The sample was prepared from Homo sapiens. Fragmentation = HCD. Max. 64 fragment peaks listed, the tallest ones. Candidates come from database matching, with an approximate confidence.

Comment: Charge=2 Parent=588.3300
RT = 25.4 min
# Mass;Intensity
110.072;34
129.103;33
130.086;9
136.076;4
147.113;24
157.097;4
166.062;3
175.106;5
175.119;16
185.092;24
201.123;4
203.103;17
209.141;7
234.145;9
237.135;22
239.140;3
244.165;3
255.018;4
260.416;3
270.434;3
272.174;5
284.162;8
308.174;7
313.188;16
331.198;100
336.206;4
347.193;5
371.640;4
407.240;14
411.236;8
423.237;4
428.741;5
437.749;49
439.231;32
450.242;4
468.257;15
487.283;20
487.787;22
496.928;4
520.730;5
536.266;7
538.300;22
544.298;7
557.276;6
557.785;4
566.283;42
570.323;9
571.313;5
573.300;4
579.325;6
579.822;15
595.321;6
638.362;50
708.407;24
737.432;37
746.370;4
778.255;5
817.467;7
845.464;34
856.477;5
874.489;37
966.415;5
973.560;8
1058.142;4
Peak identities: 110.072 imm H, 129.103 y1-H2O, 130.086 y1-NH3, 147.113 y1, 157.097 int. VG, 175.106 a2, 185.092 b2-H2O, 201.123 int. TV, 203.103 b2, 209.141 int. VH-CO, 234.145 y2, 237.135 int. VH, 284.162 b3-H2O, 308.174 int. GIH, 313.188 y3-H2O, 331.198 y3, 336.206 int. VHV, 407.240 int. HVGI, 411.236 a4, 423.237 b8²⁺, 428.741 y8-H2O²⁺, 437.749 y8²⁺, 439.231 b4, 450.242 y4-H2O, 468.257 y4, 487.283 y9²⁺, 487.787 y9²⁺ 13C, 538.300 b5, 579.325 prec-H2O²⁺, 579.822 prec-NH3²⁺, 595.321 b6, 638.362 y6, 708.407 b7, 737.432 y7, 817.467 a8, 845.464 b8, 856.477 y8-H2O, 874.489 y8, 973.560 y9
ID: TTVHVGIHPSK - 0.99
Modified residues: none
Precursor error: -0.3 ppm
Explained intensity: 82%
Residues the ladder does not order: none